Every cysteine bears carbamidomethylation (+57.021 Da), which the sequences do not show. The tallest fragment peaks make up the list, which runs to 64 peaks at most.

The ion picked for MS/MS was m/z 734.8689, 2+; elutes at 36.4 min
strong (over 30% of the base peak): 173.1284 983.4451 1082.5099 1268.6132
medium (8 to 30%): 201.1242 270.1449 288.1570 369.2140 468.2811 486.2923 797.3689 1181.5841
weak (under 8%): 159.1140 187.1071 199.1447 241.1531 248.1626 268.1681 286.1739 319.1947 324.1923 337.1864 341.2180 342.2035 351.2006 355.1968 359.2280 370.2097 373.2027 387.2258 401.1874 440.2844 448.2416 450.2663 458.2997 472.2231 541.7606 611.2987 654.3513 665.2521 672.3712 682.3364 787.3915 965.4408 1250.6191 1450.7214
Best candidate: SLSVVWDAYEATK
Certainty: 0.99
PTMs: none; Calculated mass: 1467.7246 Da; Precursor mass error: -0.9 ppm; Explained intensity: 94%; Cleavages seen: 10 of 12; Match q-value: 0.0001; Species: Actinidia chinensis; Neutral mass: 1467.723 Da; Residues the ladder does not order: S1-L2, T12-K13
Peaks accounted for:
248.1626: y2
319.1947: y3
448.2416: y4
611.2987: y5
682.3364: y6
797.3689: y7
983.4451: y8
1082.5099: y9
541.7606: y9^2
1181.5841: y10
1268.6132: y11
201.1242: b2
288.1570: b3
387.2258: b4
486.2923: b5
672.3712: b6
787.3915: b7
965.4408: y8-H2O
1250.6191: y11-H2O
270.1449: b3-H2O
369.2140: b4-H2O
468.2811: b5-H2O
654.3513: b6-H2O
173.1284: a2
359.2280: a4
458.2997: a5
159.1140: SV-CO internal
187.1071: SV internal
199.1447: VV internal
286.1739: SVV internal

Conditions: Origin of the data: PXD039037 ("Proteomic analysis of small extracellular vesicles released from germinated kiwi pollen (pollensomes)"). Taxon: Actinidia chinensis. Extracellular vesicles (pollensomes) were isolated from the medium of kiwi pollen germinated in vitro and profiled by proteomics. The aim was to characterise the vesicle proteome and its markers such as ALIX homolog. Sample conditions: material: extracellular vesicles from pollen; treatment: germinated pollen; medium: germination medium (10% sucrose, boric acid, calcium nitrate). The protease here was trypsin. Instrument | TripleTOF 6600.